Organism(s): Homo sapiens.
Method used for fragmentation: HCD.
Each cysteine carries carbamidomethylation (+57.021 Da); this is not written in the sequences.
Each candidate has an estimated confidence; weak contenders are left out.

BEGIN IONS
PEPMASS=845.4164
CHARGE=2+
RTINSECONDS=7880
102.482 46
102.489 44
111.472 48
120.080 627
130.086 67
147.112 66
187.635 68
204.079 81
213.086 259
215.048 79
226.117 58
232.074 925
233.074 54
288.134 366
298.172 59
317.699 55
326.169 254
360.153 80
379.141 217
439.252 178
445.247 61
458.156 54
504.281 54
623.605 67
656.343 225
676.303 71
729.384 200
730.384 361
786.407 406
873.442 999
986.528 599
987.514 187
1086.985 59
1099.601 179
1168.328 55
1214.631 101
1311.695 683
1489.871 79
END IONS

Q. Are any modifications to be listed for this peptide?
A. No, none.

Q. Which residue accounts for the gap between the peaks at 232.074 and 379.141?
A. Gap of 147.067 observed, consistent with residue mass 147.068 for phenylalanine (F).

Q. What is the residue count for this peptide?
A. Number of residues: 15.

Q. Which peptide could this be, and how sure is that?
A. {"ACFPDIISGPQQTQK": "99%"}

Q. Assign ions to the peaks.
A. immonium F (120.080); y(1)-17 (130.086); y(1) (147.112); a(2) (204.079); internal PD (213.086); internal PQ (226.117); b(2) (232.074); internal PDI (326.169); internal FPD (360.153); b(3) (379.141); internal PDII (439.252); y(4) (504.281); y(12)^2 (656.343); y(6) (729.384); y(7) (786.407); y(8) (873.442); y(9) (986.528); y(10) (1099.601); y(11) (1214.631); y(12) (1311.695)

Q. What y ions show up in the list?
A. y1, y4, y6, y7, y8, y9, y10, y11 and y12.